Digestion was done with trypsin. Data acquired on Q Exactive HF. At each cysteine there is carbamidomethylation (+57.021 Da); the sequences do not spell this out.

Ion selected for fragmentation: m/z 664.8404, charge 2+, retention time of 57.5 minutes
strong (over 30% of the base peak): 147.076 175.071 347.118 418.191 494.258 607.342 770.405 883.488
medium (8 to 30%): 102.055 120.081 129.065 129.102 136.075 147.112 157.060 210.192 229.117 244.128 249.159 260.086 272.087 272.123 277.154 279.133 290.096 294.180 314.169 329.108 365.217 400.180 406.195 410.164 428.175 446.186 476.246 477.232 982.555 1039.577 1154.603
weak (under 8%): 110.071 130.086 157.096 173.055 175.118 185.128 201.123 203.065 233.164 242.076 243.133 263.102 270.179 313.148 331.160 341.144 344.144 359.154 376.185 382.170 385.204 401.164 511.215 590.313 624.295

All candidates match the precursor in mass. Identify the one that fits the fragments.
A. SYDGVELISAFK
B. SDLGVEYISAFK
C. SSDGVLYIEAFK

Choice C (SSDGVLYIEAFK). Looking at matched b and y ions, we get 3 for A, 4 for B and 14 for C.

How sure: secure
Interpreted peaks: 102.055 imm E; 120.081 imm F; 129.102 y1-H2O+; 130.086 y1-NH3+; 136.075 imm Y; 147.076 a2+; 147.112 y1+; 157.060 b2-H2O+; 157.096 int GV; 173.055 int DG; 175.071 b2+; 203.065 int SD; 242.076 int SDG-H2O; 243.133 int IE; 260.086 int SDG; 270.179 int GVL; 272.087 b3-H2O+; 272.123 int DGV; 277.154 y2-NH3+; 290.096 b3+; 294.180 y2+; 314.169 int IEA; 329.108 b4-H2O+; 347.118 b4+; 359.154 int SDGV; 365.217 y3+; 385.204 int DGVL; 406.195 int YIE; 418.191 a5+; 428.175 b5-H2O+; 446.186 b5+; 476.246 y4-H2O+; 477.232 y4-NH3+; 494.258 y4+; 590.313 y5-NH3+; 607.342 y5+; 770.405 y6+; 883.488 y7+; 982.555 y8+; 1039.577 y9+; 1154.603 y10+